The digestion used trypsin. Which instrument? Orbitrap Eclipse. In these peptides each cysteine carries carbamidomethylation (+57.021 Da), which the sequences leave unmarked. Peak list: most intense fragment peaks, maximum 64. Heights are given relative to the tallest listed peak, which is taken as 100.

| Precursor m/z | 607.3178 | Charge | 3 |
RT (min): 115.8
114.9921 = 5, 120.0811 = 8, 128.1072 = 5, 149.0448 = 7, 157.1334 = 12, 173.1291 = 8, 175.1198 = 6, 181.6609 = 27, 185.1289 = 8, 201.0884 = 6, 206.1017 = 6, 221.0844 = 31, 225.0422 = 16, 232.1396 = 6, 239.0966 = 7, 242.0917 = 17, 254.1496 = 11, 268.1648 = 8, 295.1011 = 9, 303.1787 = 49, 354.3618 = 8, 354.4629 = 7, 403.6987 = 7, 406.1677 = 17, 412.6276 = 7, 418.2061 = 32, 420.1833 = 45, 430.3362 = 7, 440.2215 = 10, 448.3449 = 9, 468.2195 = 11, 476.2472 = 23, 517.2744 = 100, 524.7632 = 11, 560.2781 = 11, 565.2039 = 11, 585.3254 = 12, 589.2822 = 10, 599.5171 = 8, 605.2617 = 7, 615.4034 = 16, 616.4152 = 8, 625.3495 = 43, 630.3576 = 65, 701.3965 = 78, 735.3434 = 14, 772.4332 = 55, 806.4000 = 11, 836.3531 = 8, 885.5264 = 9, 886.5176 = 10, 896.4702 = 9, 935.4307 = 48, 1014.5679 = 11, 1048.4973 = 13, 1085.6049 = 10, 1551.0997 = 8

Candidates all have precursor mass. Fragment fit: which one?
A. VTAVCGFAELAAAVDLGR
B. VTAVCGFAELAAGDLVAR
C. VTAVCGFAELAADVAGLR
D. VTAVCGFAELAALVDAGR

Result: D, VTAVCGFAELAALVDAGR.

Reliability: 0.99
Fragment matches: {"120.08": "imm(F)", "157.13": "internal LA-CO", "173.13": "a(2)+", "175.12": "y(1)+", "185.13": "internal LA", "201.09": "internal AE", "232.14": "y(2)+", "254.15": "b(3)-H2O+", "303.18": "y(3)+", "418.21": "y(4)+", "517.27": "y(5)+", "630.36": "y(6)+", "701.40": "y(7)+", "735.34": "b(7)+", "772.43": "y(8)+", "806.40": "b(8)+", "885.53": "y(9)+", "935.43": "b(9)+", "1014.57": "y(10)+", "1085.60": "y(11)+"}